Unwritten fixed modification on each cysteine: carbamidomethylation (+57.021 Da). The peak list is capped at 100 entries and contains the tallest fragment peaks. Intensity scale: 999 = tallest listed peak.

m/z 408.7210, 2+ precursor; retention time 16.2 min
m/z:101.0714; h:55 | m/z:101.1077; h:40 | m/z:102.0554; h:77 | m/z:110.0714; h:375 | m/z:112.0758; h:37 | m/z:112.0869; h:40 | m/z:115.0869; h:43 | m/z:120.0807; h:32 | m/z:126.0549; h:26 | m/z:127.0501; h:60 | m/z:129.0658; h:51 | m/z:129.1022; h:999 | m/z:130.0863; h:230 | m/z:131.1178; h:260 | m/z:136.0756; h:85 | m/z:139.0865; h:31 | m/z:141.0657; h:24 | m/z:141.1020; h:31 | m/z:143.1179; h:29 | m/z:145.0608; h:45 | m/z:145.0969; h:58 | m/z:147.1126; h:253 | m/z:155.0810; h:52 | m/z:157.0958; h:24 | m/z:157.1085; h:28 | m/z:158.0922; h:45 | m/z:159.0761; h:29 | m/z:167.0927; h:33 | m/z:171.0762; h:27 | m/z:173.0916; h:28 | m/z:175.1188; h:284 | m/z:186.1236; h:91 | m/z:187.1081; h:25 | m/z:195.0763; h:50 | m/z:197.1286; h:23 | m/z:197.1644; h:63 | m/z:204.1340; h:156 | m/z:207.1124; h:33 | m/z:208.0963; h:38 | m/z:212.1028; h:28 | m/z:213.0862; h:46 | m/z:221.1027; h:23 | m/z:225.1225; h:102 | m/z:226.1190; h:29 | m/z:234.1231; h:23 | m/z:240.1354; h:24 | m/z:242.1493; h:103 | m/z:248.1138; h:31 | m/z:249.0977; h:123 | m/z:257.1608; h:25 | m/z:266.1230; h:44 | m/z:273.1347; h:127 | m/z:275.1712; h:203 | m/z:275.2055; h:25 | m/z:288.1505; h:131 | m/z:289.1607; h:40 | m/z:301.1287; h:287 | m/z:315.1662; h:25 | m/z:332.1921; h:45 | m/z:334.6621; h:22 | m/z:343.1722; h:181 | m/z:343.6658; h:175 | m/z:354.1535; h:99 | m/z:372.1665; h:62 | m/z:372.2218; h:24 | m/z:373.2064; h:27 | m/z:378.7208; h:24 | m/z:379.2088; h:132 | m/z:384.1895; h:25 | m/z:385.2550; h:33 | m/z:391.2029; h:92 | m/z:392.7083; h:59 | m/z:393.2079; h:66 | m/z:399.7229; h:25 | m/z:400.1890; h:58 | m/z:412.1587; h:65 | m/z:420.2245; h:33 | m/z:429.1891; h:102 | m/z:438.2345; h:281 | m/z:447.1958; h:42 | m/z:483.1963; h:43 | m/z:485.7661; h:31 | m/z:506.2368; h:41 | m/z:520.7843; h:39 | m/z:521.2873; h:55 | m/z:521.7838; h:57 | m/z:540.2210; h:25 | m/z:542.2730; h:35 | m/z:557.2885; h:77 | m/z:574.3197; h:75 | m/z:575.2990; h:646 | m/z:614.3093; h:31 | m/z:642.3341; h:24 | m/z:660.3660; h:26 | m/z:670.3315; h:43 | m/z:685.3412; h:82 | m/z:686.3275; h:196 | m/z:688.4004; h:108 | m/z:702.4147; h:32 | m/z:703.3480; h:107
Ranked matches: {"IQHYAGK": 0.99}
Calculated mass: 815.4290 Da | Intensity explained: 54% | Backbone bonds with an ion: 6 of 6 | Species: Mus musculus | Order not shown by the fragments: none
Marked peaks:
| m/z | ion |
|---|---|
| 147.1126 | y1 |
| 204.1340 | y2 |
| 275.1712 | y3 |
| 438.2345 | y4 |
| 575.2990 | y5 |
| 288.1505 | y5^2 |
| 703.3480 | y6 |
| 242.1493 | b2 |
| 379.2088 | b3 |
| 542.2730 | b4 |
| 670.3315 | b6 |
| 129.1022 | y1-18 |
| 130.0863 | y1-17 |
| 186.1236 | y2-18 |
| 187.1081 | y2-17 |
| 257.1608 | y3-18 |
| 420.2245 | y4-18 |
| 686.3275 | y6-17 |
| 343.6658 | y6-17^2 |
| 225.1225 | b2-17 |
| 642.3341 | a6 |
| 372.1665 | int. HYA |
| 429.1891 | int. QHY |
| 101.0714 | imm(Q) |
| 101.1077 | imm(K) |
| 110.0714 | imm(H) |
| 136.0756 | imm(Y) |

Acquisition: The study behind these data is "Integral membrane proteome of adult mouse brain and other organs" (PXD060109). Species of origin: Mus musculus. Experimental condition: genotype: wild type; material: lung; extract: integral membrane fraction (carbonate-extracted); time: adult. Digestion protease: trypsin.